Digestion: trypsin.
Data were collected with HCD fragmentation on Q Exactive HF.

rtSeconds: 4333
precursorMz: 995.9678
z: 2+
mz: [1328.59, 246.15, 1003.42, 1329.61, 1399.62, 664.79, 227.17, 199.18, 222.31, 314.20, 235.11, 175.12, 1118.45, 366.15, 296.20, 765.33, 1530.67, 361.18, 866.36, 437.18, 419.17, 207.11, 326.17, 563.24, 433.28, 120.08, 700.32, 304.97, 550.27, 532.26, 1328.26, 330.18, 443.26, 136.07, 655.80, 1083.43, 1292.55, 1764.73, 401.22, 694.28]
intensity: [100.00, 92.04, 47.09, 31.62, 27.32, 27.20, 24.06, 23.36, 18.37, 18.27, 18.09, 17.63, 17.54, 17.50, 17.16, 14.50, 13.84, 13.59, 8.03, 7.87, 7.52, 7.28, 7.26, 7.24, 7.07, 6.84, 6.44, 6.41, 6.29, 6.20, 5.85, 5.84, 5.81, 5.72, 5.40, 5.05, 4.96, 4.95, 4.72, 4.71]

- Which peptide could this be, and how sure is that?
  LLSFMAPIDHTAMSDDAR
How sure: 0.99
Other candidates: none

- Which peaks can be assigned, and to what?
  [(175.12, "y1"), (246.15, "y2"), (361.18, "y3"), (563.24, "y5"), (694.28, "y6"), (765.33, "y7"), (866.36, "y8"), (1003.42, "y9"), (1118.45, "y10"), (1328.59, "y12"), (664.79, "y12(2+)"), (1399.62, "y13"), (700.32, "y13(2+)"), (1530.67, "y14"), (227.17, "b2"), (314.20, "b3"), (655.80, "y12-H2O(2+)"), (296.20, "b3-H2O"), (443.26, "b4-H2O"), (199.18, "a2"), (207.11, "internal-SF-CO"), (235.11, "internal-SF"), (326.17, "internal-PID"), (366.15, "internal-SFM"), (437.18, "internal-SFMA"), (120.08, "imm. F")]